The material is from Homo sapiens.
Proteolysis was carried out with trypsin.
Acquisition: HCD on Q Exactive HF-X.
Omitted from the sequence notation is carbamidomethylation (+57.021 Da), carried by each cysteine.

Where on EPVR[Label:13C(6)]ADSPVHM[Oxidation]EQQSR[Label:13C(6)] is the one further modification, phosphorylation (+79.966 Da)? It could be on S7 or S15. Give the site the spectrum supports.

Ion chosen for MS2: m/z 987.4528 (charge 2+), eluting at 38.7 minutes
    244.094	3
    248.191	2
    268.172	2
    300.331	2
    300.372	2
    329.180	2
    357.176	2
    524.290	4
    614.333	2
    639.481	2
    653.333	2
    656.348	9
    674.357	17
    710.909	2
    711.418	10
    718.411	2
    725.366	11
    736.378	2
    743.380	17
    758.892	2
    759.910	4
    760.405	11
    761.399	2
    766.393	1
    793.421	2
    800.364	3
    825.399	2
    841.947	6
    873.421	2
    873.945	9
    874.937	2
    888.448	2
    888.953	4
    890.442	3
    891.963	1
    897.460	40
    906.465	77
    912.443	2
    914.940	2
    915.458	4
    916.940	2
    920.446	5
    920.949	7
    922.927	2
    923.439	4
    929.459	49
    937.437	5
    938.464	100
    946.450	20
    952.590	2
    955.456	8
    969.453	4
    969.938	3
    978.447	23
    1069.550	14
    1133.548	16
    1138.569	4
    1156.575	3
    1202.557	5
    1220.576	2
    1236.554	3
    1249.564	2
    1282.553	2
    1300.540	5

The modification resides on S7; written in full, EPVR[Label:13C(6)]ADS[Phospho]PVHM[Oxidation]EQQSR[Label:13C(6)]. S7 fits y4+ at 524.290, y7+ at 937.437 and y9+ at 1133.548; the alternative, S15, fails to.

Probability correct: 0.99
Identified fragments: y2+ (268.172), y4+ (524.290), y5+ (653.333), b6-H2O+ (656.348), b6+ (674.357), b7-H3PO4+ (743.380), y6+ (800.364), y15-H3PO4++ (873.945), y15++ (922.927), y7+ (937.437), p-H3PO4++ (938.464), p-CH4SO++ (955.456), p-H2O++ (978.447), y9-CH4SO+ (1069.550), y9+ (1133.548), y10-H3PO4+ (1202.557), y10-CH4SO+ (1236.554), y10-H2O+ (1282.553), y10+ (1300.540)